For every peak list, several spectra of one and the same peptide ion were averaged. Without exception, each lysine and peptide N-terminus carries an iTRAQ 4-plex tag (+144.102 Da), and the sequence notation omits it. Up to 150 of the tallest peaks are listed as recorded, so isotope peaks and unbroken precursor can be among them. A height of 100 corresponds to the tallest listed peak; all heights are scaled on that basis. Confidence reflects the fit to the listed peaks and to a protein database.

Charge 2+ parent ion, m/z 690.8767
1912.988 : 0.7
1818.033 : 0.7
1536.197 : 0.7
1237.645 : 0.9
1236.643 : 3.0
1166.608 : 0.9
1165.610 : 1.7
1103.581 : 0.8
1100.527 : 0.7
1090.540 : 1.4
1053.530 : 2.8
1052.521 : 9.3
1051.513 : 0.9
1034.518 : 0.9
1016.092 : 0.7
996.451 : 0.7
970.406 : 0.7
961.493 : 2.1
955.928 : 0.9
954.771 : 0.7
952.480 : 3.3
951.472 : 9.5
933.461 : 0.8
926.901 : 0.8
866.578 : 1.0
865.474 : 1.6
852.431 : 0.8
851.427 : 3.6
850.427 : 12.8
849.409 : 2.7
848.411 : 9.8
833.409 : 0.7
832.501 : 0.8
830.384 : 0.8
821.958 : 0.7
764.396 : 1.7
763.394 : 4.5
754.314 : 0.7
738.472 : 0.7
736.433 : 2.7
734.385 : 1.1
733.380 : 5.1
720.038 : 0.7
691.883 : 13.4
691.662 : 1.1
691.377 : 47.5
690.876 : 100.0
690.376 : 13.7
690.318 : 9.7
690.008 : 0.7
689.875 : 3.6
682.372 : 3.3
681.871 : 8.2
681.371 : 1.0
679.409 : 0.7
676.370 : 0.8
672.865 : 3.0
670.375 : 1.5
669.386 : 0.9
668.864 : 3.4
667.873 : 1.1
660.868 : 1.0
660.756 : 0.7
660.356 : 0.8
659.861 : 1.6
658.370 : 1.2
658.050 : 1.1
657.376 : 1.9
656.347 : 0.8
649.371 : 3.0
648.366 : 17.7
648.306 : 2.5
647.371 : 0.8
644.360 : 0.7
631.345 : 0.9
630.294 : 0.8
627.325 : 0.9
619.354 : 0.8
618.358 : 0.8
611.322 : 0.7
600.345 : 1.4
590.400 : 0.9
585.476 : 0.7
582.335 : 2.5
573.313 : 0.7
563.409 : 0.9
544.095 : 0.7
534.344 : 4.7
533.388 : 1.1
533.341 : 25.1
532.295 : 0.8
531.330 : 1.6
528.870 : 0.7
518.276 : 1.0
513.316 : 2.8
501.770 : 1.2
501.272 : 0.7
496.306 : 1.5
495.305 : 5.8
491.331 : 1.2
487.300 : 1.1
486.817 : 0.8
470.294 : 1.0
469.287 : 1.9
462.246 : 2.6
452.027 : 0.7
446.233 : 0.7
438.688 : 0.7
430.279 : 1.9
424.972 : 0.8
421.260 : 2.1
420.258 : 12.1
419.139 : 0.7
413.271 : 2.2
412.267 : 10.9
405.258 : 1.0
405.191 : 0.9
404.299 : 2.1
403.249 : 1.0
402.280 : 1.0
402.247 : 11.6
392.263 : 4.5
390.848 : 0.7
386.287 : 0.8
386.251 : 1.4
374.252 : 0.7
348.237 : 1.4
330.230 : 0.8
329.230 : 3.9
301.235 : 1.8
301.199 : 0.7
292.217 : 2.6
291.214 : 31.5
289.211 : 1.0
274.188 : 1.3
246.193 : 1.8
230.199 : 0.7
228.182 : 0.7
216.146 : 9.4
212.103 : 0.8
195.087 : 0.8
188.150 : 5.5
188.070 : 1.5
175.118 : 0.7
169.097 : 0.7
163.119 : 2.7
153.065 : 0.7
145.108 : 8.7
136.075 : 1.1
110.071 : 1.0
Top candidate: AITTSDDIEK [secure, 99%]
Chemical formula: C53[13C]6H101N13[15N]2O22; Theoretical neutral mass: 1379.7388 Da; Matched intensity: 75%; Cleavages seen: 9 of 9; Order taken from the database: none
Ion assignments:
* 145.108 = intact tag
* 188.150 = a1
* 216.146 = b1
* 274.188 = y1-NH3
* 291.214 = y1
* 292.217 = y1 iso1
* 301.235 = a2
* 329.230 = b2
* 330.230 = b2 iso1
* 402.247 = y2-H2O
* 402.280 = a3
* 403.249 = y2-H2O iso1
* 412.267 = b3-H2O
* 413.271 = b3-H2O iso1
* 419.139 = int TSDD
* 420.258 = y2
* 421.260 = y2 iso1
* 430.279 = b3
* 513.316 = b4-H2O
* 531.330 = b4
* 533.341 = y3
* 534.344 = y3 iso1
* 600.345 = b5-H2O
* 618.358 = b5
* 631.345 = y4-NH3
* 648.366 = y4
* 649.371 = y4 iso1
* 681.871 = prec-H2O²⁺
* 682.372 = prec-H2O²⁺ iso1
* 690.876 = prec²⁺
* 691.377 = prec²⁺ iso1
* 691.883 = prec²⁺ iso2
* 733.380 = b6
* 734.385 = b6 iso1
* 763.394 = y5
* 764.396 = y5 iso1
* 848.411 = b7
* 849.409 = b7 iso1
* 850.427 = y6
* 851.427 = y6 iso1
* 852.431 = y6 iso2
* 933.461 = y7-H2O
* 951.472 = y7
* 952.480 = y7 iso1
* 961.493 = b8
* 1034.518 = y8-H2O
* 1052.521 = y8
* 1053.530 = y8 iso1
* 1090.540 = b9
* 1165.610 = y9
* 1166.608 = y9 iso1

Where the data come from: The analysed material came from Plasmodium falciparum. Fragmentation was done with HCD.